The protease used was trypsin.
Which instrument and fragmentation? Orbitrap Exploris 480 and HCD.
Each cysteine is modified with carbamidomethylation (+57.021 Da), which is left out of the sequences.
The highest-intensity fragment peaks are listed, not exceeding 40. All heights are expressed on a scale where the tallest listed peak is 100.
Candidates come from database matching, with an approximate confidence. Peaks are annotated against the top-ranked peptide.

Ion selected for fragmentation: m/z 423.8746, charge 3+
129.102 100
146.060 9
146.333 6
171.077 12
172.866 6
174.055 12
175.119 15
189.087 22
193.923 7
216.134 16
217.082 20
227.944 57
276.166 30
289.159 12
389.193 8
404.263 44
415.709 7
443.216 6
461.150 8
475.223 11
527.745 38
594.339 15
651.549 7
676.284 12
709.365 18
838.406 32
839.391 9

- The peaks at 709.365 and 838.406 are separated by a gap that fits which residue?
  The peaks are 129.041 apart, matching glutamate (E) with residue mass 129.043.

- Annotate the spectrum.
  y1 +R at 175.119, y2 +T at 276.166, y3 +K at 404.263, y4 +W[+3.9949] at 594.339, y5 +D at 709.365, y6 +E at 838.406, y8^2+ +SE at 527.745, b2 +SK at 216.134, b6 at 676.284, y4-17^2+ at 289.159, y7-18^2+ at 475.223, internal SE-28 at 189.087, internal SE at 217.082, internal SEED at 461.150

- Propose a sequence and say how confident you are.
  SKSEEDW[+3.9949]KTR
ID confidence: good, 90%